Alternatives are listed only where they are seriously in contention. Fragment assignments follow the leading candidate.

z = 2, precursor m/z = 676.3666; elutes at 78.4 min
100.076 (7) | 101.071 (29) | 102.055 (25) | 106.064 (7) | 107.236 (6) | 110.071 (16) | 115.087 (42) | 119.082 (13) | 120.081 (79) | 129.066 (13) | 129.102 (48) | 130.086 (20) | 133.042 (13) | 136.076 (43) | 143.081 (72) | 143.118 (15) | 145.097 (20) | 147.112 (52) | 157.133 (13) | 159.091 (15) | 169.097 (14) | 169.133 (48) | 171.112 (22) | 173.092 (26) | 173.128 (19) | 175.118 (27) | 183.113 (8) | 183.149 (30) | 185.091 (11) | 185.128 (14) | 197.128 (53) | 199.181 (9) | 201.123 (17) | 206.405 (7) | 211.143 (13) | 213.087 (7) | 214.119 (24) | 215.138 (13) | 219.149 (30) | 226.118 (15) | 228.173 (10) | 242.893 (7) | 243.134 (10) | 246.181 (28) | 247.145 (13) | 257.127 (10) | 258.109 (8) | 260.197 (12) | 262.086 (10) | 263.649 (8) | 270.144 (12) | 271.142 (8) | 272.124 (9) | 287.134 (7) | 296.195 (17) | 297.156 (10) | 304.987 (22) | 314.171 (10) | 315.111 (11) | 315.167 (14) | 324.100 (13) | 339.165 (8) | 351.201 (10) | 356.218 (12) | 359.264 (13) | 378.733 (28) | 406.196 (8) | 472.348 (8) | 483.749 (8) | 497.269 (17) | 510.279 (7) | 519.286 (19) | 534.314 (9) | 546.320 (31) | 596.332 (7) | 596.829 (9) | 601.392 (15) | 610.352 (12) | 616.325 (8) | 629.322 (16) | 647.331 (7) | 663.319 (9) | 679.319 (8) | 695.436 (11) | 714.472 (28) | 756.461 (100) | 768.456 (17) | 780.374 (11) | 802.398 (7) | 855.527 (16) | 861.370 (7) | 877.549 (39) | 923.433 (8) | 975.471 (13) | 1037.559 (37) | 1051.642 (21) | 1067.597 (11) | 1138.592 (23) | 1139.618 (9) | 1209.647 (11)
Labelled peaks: 147.112 (y1 +K) | 246.181 (y2 +V) | 359.264 (y3 +I) | 472.348 (y4 +L) | 601.392 (y5 +E) | 714.472 (y6 +I) | 1037.559 (y8 +C(cam)Y) | 519.286 (y8²⁺) | 1209.647 (y10 +AT) | 143.081 (b2 +AA) | 214.119 (b3 +A) | 315.167 (b4 +T) | 129.102 (y1-H2O) | 130.086 (y1-NH3) | 510.279 (y8-H2O²⁺) | 596.332 (y10-H2O²⁺) | 297.156 (b4-H2O) | 115.087 (a2) | 356.218 (int IEL) | 406.196 (int YIE) | 102.055 (immonium E) | 133.042 (immonium C(cam)) | 136.076 (immonium Y) | 596.829 (y10-H2O²⁺+i)
Peptide matches:
  AAATC(cam)YIELIVK [very high, 99%]
Mods: carbamidomethylation on C5; Theoretical neutral mass: 1350.7217 Da; Error: -2.3 ppm; Intensity explained: 31%; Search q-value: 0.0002
Probably mixed in: FVEGTIAEGAPVVPISAQLK [z=3] - 247.145 (b2) | 260.197 (y2) | 546.320 (y5) | 756.461 (y7) | 855.527 (y8) | 975.471 (b10) | 1051.642 (y10)

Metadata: Protease used: trypsin. Data were collected with HCD fragmentation on Q Exactive HF-X.